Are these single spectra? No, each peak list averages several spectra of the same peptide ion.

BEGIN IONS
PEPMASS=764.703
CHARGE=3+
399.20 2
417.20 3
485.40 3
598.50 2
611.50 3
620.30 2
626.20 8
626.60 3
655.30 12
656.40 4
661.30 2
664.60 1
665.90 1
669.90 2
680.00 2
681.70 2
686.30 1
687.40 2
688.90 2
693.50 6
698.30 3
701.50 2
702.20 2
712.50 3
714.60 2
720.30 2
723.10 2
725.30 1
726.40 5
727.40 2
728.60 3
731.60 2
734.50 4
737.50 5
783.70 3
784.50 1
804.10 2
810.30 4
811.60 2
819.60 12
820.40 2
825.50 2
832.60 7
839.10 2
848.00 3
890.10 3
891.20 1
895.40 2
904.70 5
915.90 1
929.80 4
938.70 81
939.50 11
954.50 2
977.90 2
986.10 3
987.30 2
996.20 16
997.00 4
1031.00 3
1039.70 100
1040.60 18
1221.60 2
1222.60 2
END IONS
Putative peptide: DVSDPDGTFHPAVEVAGIYFR (confident, 99%)
PTMs: none; Chemical formula: C104H150N26O33; Calculated monoisotopic mass: 2291.0859 Da; From protein: Imidazole glycerol phosphate synthase hisHF (his4, O94303); Residues the ladder does not order: D1-V2, G7-F9, H10-V13, F20-R21
Peak identities: 1039.70 is y19²⁺ | 938.70 is y17²⁺ | 996.20 is y18²⁺ | 655.30 is y5 | 819.60 is b16²⁺ | 832.60 is y15²⁺ | 726.40 is y6 | 904.70 is b18²⁺ | 734.50 is b14²⁺ | 656.40 is y5+i | 485.40 is y3 | 417.20 is b4 | 890.10 is y16²⁺ | 848.00 is b17²⁺ | 986.10 is b19²⁺ | 727.40 is y6+i | 680.00 is y12²⁺ | 954.50 is y8

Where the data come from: The sample material stems from Schizosaccharomyces pombe. Peptides were fragmented with CID. The fragment scans are low resolution (about ±0.5 m/z).